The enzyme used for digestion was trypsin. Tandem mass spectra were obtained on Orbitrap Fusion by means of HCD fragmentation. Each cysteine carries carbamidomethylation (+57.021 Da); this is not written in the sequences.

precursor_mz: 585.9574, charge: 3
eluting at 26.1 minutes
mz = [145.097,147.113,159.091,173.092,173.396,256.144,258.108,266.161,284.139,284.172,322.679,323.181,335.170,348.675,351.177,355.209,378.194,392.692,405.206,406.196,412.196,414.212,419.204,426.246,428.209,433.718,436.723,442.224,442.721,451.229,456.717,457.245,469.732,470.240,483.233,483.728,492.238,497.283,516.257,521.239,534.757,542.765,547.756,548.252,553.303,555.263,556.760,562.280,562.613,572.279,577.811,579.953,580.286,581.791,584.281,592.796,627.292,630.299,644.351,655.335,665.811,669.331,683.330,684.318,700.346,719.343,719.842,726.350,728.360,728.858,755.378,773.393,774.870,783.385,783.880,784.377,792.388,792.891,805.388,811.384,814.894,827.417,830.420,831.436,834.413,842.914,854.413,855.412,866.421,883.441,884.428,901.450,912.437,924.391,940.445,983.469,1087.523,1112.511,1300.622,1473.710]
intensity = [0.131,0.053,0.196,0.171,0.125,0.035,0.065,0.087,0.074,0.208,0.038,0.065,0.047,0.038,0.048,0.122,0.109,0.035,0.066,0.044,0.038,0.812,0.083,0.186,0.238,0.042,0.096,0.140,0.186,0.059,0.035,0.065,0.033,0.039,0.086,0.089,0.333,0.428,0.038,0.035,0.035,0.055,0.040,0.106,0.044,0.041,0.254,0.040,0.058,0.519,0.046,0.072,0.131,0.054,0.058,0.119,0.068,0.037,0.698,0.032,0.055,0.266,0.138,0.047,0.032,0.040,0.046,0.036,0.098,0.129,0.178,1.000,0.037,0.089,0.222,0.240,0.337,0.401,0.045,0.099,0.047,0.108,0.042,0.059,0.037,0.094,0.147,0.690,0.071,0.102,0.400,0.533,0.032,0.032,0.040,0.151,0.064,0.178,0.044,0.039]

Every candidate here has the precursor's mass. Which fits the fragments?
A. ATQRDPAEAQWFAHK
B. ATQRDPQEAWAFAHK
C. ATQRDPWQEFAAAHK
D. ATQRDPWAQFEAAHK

C, that is, ATQRDPWQEFAAAHK.

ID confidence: firm
Peak assignments: 145.097 (a2), 147.113 (y1), 159.091 (imm. W), 173.092 (b2), 256.144 (int. PW-CO), 258.108 (int. QE), 266.161 (y2-H2O), 284.139 (int. PW), 284.172 (y2), 322.679 (y6++), 335.170 (b6++), 351.177 (int. AAAH), 355.209 (y3), 378.194 (y7-H2O++), 412.196 (int. PWQ), 419.204 (b7-H2O++), 426.246 (y4), 428.209 (b7++), 442.224 (y8-H2O++), 442.721 (y8-NH3++), 451.229 (y8++), 483.233 (b8-H2O++), 483.728 (b8-NH3++), 492.238 (b8++), 497.283 (y5), 547.756 (b9-H2O++), 548.252 (b9-NH3++), 556.760 (b9++), 562.280 (y14+++), 562.613 (y14+++ 13C), 572.279 (b5), 579.953 (precursor-H2O+++), 580.286 (precursor-NH3+++), 584.281 (y10-NH3++), 592.796 (y10++), 630.299 (b10++), 644.351 (y6), 665.811 (b11++), 669.331 (b6), 719.842 (y12-NH3++), 728.360 (y12++), 728.858 (y12++ 13C), 755.378 (y7-H2O), 773.393 (y7), 783.385 (y13-H2O++), 783.880 (y13-NH3++), 784.377 (y13-NH3++ 13C), 792.388 (y13++), 792.891 (y13++ 13C), 827.417 (a7), 842.914 (y14++), 855.412 (b7), 883.441 (y8-H2O), 884.428 (y8-NH3), 901.450 (y8), 983.469 (b8), 1087.523 (y9), 1112.511 (b9)